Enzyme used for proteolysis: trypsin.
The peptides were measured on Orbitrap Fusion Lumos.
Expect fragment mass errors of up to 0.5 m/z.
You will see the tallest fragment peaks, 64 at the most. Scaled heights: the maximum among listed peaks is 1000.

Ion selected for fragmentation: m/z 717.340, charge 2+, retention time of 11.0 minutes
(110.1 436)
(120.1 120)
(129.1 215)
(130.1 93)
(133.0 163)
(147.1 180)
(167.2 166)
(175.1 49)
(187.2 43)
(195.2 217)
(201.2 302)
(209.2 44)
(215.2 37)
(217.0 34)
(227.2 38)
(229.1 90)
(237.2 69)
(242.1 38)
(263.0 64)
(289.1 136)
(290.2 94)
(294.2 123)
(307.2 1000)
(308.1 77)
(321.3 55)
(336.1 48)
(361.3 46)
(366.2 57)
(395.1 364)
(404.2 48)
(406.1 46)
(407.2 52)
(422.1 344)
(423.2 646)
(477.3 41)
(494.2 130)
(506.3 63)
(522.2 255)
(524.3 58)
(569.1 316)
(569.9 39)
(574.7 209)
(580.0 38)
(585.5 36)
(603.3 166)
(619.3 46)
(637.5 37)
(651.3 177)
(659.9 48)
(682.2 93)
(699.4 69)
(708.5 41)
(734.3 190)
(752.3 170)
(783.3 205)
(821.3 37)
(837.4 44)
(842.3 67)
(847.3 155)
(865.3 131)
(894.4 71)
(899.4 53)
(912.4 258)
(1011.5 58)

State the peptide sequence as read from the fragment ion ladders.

The precursor ion (m/z 717.340, charge 2+) has a neutral mass of 1432.665 Da.

We read the y series from the C-terminus, starting from water plus a proton (19.018):
y1 147.1: +128.1 = K/Q
y2 307.2: +160.1 = C(+57.02)
y3 422.1: +114.9 = D
y4 569.1: +147.0 = F
y5 682.2: +113.1 = L/I
y6 783.3: +101.1 = T
y7 912.4: +129.1 = E
y8 1011.5: +99.1 = V
Last y ion to whole peptide (MH+): 422.2 = unidentified residues

Reading the b ions from the N-terminus, with a proton (1.007) as the start:
b2 229.1: +228.1 = maybe D + L/I, or E + V, or M + P, or N + N; order not shown
b4 423.2: +194.1 = maybe G + H, or P + P; order not shown
b5 522.2: +99.0 = V
b6 651.3: +129.1 = E
b7 752.3: +101.0 = T
b8 865.3: +113.0 = L/I

Sequence with mass gaps: [228.1 Da][194.1 Da]VETLFDC[Carbamidomethyl](K/Q). Mass does not tell L from I, so L stands for either.

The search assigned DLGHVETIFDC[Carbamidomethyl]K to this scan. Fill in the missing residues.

- DL: calculated 228.111, observed 228.1
- GH: calculated 194.080, observed 194.1
The peptide's calculated mass is 1432.666 Da.

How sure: 99%
Explained peaks:
- 110.1: imm. H
- 120.1: imm. F
- 129.1: y1-H2O
- 147.1: y1
- 201.2: a2
- 229.1: b2
- 289.1: y2-H2O
- 307.2: y2
- 395.1: a4
- 404.2: y3-H2O
- 422.1: y3
- 423.2: b4
- 494.2: a5
- 506.3: y8(2+)
- 522.2: b5
- 569.1: y4
- 574.7: y9(2+)
- 603.3: y10(2+)
- 651.3: b6
- 659.9: y11(2+)
- 682.2: y5
- 734.3: b7-H2O
- 752.3: b7
- 783.3: y6
- 837.4: a8
- 847.3: b8-H2O
- 865.3: b8
- 894.4: y7-H2O
- 912.4: y7
- 1011.5: y8